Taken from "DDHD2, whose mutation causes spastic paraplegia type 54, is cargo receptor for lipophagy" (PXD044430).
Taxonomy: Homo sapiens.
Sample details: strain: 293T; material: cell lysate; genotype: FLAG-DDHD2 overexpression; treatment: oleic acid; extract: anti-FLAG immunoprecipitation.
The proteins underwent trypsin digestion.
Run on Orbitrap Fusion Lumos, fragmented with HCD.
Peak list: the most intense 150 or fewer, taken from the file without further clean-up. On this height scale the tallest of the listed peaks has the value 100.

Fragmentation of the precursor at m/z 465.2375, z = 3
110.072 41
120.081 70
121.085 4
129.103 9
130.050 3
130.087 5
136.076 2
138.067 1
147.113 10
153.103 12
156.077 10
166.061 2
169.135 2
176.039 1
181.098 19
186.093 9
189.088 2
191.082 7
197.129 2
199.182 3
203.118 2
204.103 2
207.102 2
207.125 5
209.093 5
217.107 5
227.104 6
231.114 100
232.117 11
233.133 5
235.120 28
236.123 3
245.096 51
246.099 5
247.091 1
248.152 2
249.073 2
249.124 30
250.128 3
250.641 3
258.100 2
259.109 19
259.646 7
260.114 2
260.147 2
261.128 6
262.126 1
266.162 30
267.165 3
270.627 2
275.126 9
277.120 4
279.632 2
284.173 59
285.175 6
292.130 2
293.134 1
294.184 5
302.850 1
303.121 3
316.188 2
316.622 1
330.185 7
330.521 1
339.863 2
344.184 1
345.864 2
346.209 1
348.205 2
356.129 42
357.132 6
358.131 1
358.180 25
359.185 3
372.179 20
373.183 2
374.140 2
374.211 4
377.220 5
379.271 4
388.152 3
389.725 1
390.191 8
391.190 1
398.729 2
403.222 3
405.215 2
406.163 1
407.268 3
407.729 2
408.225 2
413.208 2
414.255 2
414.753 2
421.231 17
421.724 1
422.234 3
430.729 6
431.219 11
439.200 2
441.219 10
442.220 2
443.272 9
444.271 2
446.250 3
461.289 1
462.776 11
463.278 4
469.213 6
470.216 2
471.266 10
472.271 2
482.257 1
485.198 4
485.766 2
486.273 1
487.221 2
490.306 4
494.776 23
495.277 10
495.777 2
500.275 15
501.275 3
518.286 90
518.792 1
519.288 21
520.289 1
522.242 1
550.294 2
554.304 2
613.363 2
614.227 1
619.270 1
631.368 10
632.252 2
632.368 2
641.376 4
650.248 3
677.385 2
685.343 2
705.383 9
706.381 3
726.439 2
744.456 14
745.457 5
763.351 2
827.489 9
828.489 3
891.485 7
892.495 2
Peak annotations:
m/z 147.113: y(1)
m/z 284.173: y(2)
m/z 421.231: y(3)
m/z 518.286: y(4)
m/z 259.646: y(4)²⁺
m/z 631.368: y(5)
m/z 316.188: y(5)²⁺
m/z 744.456: y(6)
m/z 891.485: y(7)
m/z 446.250: y(7)²⁺
m/z 494.776: y(8)²⁺
m/z 330.185: y(8)³⁺
m/z 277.120: b(2)
m/z 406.163: b(3)
m/z 650.248: b(5)
m/z 129.103: y(1)-H2O
m/z 130.087: y(1)-NH3
m/z 266.162: y(2)-H2O
m/z 403.222: y(3)-H2O
m/z 500.275: y(4)-H2O
m/z 827.489: y(7)-CH4SO
m/z 462.776: y(8)-CH4SO²⁺
m/z 550.294: y(9)-H2O²⁺
m/z 259.109: b(2)-H2O
m/z 388.152: b(3)-H2O
m/z 249.124: a(2)
m/z 207.125: PH-CO internal
m/z 209.093: EP-H2O internal
m/z 227.104: EP internal
m/z 233.133: M(+15.99)L-CO internal
m/z 235.120: PH internal
m/z 245.096: PM(+15.99) internal
m/z 261.128: M(+15.99)L internal
m/z 275.126: HH internal
m/z 348.205: IPH internal
m/z 356.129: EPM(+15.99)-H2O internal
m/z 358.180: PM(+15.99)L internal
m/z 372.179: PHH internal
m/z 374.140: EPM(+15.99) internal
m/z 374.211: M(+15.99)LI internal
m/z 461.289: LIPH internal
m/z 471.266: PM(+15.99)LI internal
m/z 487.221: EPM(+15.99)L internal
m/z 110.072: immonium H
m/z 120.081: immonium F
m/z 121.085: immonium F 13C
m/z 236.123: PH internal 13C
m/z 246.099: PM(+15.99) internal 13C
m/z 250.128: a(2) 13C
m/z 260.114: b(2)-H2O 13C
m/z 260.147: y(4)²⁺ 13C
m/z 267.165: y(2)-H2O 13C
m/z 285.175: y(2) 13C
m/z 330.521: y(8)³⁺ 13C
m/z 357.132: EPM(+15.99)-H2O internal 13C
m/z 359.185: PM(+15.99)L internal 13C
m/z 373.183: PHH internal 13C
m/z 422.234: y(3) 13C
m/z 463.278: y(8)-CH4SO²⁺ 13C
m/z 472.271: PM(+15.99)LI internal 13C
m/z 495.277: y(8)²⁺ 13C
m/z 495.777: y(8)²⁺ 13C2
m/z 501.275: y(4)-H2O 13C
m/z 519.288: y(4) 13C
m/z 520.289: y(4) 13C2
m/z 632.368: y(5) 13C
m/z 745.457: y(6) 13C
m/z 828.489: y(7)-CH4SO 13C
m/z 892.495: y(7) 13C
Interpretation: EFEPM(+15.99)LIPHHK
Confidence: near certain, 99%
Mods: oxidation on M5
Molecular formula: C64H96N16O17S
Error: +3.3 ppm
Share of listed intensity explained: 69%
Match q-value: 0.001
From protein: Triacylglycerol hydrolase DDHD2 (DDHD2, O94830)
Position in protein: 556-566
Specificity: one end was not made by the enzyme